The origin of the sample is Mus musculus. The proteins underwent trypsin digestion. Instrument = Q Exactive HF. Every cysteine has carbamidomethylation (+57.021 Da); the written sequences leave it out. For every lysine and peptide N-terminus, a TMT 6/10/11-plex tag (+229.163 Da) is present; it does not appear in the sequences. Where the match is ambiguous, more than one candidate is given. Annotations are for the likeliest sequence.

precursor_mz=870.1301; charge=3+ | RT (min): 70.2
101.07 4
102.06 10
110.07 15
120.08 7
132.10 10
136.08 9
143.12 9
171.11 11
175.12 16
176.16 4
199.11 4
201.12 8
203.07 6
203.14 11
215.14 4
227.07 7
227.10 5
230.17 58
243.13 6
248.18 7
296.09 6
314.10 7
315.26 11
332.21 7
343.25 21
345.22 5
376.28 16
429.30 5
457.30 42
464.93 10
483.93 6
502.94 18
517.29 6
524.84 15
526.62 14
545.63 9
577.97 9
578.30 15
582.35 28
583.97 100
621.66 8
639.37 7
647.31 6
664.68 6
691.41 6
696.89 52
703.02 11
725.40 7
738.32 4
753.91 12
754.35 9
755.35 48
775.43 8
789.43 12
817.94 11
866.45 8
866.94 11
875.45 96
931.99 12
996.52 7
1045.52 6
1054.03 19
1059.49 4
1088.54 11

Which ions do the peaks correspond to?
imm. E = 102.06; imm. H = 110.07; y1 = 132.10; internal VA-CO = 143.12; internal VA = 171.11; internal SL = 201.12; internal DS = 203.07; y2 = 203.14; internal LE-CO = 215.14; tag ion = 230.17; internal LE = 243.13; a1 = 315.26; b1 = 343.25; a2 = 429.30; b2 = 457.30; b5^2+ = 524.84; b6^2+ = 582.35; b7^2+ = 639.37; b4 = 691.41; b8^2+ = 696.89; b9^2+ = 725.40; b10^2+ = 753.91; b11^2+ = 789.43; b12^2+ = 817.94; b13-H2O^2+ = 866.45; b13-NH3^2+ = 866.94; b13^2+ = 875.45; b14^2+ = 931.99; b15^2+ = 996.52; b16-NH3^2+ = 1045.52; b16^2+ = 1054.03; b17-H2O^2+ = 1088.54

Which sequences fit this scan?
LNPHKDNDGGAGDLEDSLVAL
Match confidence: 99%
Lower-ranked matches: none close

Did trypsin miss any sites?
Total missed: 1 (after K5).

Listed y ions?
y1 and y2.

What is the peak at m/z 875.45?
m/z 875.45 corresponds to b13^2+, i.e. the first 13 residues (LNPHKDNDGGAGD), charge 2+.

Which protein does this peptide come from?
Protein phosphatase 1B (Ppm1b, P36993), residues 370 to 390.